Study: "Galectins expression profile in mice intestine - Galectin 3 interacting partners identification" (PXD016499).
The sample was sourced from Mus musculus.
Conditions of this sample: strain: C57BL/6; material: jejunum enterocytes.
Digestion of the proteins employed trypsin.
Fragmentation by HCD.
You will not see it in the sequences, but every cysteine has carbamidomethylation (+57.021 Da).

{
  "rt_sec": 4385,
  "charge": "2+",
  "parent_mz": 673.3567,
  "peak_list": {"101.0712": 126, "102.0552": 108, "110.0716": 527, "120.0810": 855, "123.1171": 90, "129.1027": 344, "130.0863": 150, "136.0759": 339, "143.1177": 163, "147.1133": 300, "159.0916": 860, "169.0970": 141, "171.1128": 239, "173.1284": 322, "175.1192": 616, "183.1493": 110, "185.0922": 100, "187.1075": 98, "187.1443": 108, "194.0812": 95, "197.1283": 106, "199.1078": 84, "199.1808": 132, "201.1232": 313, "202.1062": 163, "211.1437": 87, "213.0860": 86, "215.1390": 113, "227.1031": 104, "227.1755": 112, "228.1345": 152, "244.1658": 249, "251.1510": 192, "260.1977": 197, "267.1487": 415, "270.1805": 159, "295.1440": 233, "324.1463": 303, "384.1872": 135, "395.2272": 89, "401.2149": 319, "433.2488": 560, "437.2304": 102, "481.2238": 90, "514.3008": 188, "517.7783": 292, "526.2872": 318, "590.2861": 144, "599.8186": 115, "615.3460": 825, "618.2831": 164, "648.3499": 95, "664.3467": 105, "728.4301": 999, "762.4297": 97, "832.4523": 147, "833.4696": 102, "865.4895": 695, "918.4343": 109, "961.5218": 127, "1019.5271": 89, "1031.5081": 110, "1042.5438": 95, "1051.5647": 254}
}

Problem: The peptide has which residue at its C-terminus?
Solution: Arginine, i.e. R.

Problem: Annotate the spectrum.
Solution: 175.1192 is y1+, 401.2149 is y3+, 514.3008 is y4+, 615.3460 is y5+, 728.4301 is y6+, 865.4895 is y7+, 433.2488 is y7++, 1051.5647 is y8+, 526.2872 is y8++, 599.8186 is y9++, 295.1440 is b2+, 481.2238 is b3+, 618.2831 is b4+, 1042.5438 is b8+, 384.1872 is y3-NH3+, 517.7783 is y8-NH3++, 267.1487 is a2+, 590.2861 is a4+, 664.3467 is precursor-H2O++, 183.1493 is internal LP-CO, 187.1443 is internal LT-CO, 197.1283 is internal LT-H2O, 199.1078 is internal PE-CO, 211.1437 is internal LP, 215.1390 is internal LT, 227.1031 is internal PE, 251.1510 is internal HL, 324.1463 is internal WH, 437.2304 is internal WHL, 102.0552 is Imm-E, 110.0716 is Imm-H, 120.0810 is Imm-F, 159.0916 is Imm-W

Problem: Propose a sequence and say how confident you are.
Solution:
1) FFWHLTLPER	0.99

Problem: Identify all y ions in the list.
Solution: y1, y3, y4, y5, y6, y7, y8 and y9.